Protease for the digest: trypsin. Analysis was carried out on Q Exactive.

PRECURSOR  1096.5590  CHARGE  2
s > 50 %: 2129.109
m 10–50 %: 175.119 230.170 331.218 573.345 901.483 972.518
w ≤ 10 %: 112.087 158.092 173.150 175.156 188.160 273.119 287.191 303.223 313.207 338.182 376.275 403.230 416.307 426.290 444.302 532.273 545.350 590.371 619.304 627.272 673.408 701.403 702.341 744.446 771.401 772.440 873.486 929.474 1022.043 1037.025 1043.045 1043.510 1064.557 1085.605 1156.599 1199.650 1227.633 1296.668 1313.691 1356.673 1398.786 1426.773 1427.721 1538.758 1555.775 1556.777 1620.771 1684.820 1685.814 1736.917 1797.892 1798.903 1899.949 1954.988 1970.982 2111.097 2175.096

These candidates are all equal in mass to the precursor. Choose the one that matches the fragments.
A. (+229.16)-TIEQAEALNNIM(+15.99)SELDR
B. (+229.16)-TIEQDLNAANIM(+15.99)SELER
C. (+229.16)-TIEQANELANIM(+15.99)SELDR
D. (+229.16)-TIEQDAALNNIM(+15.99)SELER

Option A: (+229.16)-TIEQAEALNNIM(+15.99)SELDR. A count of matched b and y ions gives 15 for A, 5 for B, 12 for C and 5 for D.

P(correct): 0.99
What each peak is: [(112.087, "imm R-NH3"), (158.092, "y1-NH3+"), (175.119, "y1+"), (230.170, "tag ion"), (273.119, "y2-NH3+"), (303.223, "a1+"), (331.218, "b1+"), (403.230, "y3+"), (416.307, "a2+"), (426.290, "b2-H2O+"), (444.302, "b2+"), (532.273, "y4+"), (545.350, "a3+"), (573.345, "b3+"), (619.304, "y5+"), (673.408, "a4+"), (701.403, "b4+"), (702.341, "y6-CH4SO+"), (744.446, "a5+"), (772.440, "b5+"), (873.486, "a6+"), (901.483, "b6+"), (929.474, "y8-CH4SO+"), (972.518, "b7+"), (1043.510, "y9-CH4SO+"), (1064.557, "precursor-CH4SO++"), (1085.605, "b8+"), (1156.599, "y10-CH4SO+"), (1199.650, "b9+"), (1227.633, "y11-CH4SO+"), (1296.668, "b10-NH3+"), (1313.691, "b10+"), (1356.673, "y12-CH4SO+"), (1398.786, "a11+"), (1426.773, "b11+"), (1427.721, "y13-CH4SO+"), (1555.775, "y14-CH4SO+"), (1556.777, "b12-NH3+"), (1684.820, "y15-CH4SO+"), (1797.892, "y16-CH4SO+")]